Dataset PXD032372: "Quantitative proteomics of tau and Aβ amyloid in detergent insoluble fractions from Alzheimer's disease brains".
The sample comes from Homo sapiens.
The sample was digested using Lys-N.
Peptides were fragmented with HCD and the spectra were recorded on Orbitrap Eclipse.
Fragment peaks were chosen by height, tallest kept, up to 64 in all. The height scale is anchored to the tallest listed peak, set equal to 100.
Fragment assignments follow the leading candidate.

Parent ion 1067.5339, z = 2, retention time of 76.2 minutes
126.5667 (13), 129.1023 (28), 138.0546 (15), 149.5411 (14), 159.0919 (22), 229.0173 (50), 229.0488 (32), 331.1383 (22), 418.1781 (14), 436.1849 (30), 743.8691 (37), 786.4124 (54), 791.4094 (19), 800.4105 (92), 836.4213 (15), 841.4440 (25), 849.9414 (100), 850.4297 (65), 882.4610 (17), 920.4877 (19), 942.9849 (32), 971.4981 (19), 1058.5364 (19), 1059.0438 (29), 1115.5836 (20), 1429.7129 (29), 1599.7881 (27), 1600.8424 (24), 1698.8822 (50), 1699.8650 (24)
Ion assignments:
159.0919 W immonium
331.1383 int WGS
418.1781 y4-H2O
436.1849 y4
743.8691 b13++
791.4094 b14-H2O++
800.4105 b14++
841.4440 b15-NH3++
849.9414 b15++
942.9849 b16++
971.4981 b17++
1058.5364 precursor-H2O++
1059.0438 precursor-H2O++ 13C
1115.5836 b9
1429.7129 b12
1599.7881 b14
1698.8822 b15
Matches:
1) KLEEC[Carbamidomethyl]VRSIQADGLVWGSS (90%)
Modified residues: carbamidomethylation on C5 | Chemical formula: C91H148N26O31S | Mass error: +0.4 ppm | Matched intensity: 61% | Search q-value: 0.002 | Species: Homo sapiens | Precursor neutral mass: 2133.053 Da | Order taken from the database: K1-I9, Q10-D12